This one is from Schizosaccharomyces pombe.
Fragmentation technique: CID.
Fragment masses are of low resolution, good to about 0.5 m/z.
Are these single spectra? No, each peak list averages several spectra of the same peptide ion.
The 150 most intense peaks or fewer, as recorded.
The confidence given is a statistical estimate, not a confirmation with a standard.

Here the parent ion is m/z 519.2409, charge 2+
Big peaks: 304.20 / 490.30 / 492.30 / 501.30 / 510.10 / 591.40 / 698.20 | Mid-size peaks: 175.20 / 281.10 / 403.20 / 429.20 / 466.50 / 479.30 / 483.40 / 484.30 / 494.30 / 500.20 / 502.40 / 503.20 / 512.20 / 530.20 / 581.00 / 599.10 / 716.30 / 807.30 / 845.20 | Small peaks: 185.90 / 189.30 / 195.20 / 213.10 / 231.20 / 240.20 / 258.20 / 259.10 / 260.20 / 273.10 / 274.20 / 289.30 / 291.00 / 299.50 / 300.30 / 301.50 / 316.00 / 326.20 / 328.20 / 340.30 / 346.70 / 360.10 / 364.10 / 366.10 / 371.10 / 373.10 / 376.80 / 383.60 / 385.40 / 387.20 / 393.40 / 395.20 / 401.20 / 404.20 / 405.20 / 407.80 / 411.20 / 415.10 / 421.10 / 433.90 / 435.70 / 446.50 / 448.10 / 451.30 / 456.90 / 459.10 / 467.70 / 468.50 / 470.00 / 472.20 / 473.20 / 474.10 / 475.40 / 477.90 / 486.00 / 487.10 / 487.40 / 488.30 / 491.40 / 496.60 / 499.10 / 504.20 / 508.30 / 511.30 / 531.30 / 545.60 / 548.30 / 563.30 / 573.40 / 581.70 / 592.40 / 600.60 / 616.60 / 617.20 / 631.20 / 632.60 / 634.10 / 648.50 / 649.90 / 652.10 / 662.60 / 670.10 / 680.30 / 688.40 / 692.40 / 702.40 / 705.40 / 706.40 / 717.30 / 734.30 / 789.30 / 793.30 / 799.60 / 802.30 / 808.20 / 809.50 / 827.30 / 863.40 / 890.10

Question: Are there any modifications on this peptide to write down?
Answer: Nope.

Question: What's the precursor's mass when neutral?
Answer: Taking the proton mass 1.00728 off the m/z and then multiplying by 2 gives 1036.467 Da.

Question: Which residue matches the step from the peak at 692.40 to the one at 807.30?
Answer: The difference is 114.90, which corresponds to aspartate (D), residue mass 115.03.

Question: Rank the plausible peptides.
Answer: ETDTTSVER
How sure: 99%
Alternatives: none

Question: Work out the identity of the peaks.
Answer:
y1 175.20
y2 304.20
y3 403.20
y4 490.30
y5 591.40
y6 692.40
y7 807.30
y4-H2O 472.20
b4-H2O 429.20
b5-H2O 530.20
b6-H2O 617.20
b7-H2O 716.30
b8-H2O 845.20
p-H2O++ 510.10
y4 M+1 491.40
b5-H2O M+1 531.30
y5 M+1 592.40
b7-H2O M+1 717.30
y7 M+1 808.20

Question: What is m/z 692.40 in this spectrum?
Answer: m/z 692.40 is assigned as y6, that is, the last 6 residues (TTSVER), charge 1+.

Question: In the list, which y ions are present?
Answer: y1, y2, y3, y4, y5, y6 and y7.

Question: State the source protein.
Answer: Heat shock protein 78, mitochondrial (hsp78, O74402), residues 365 to 373.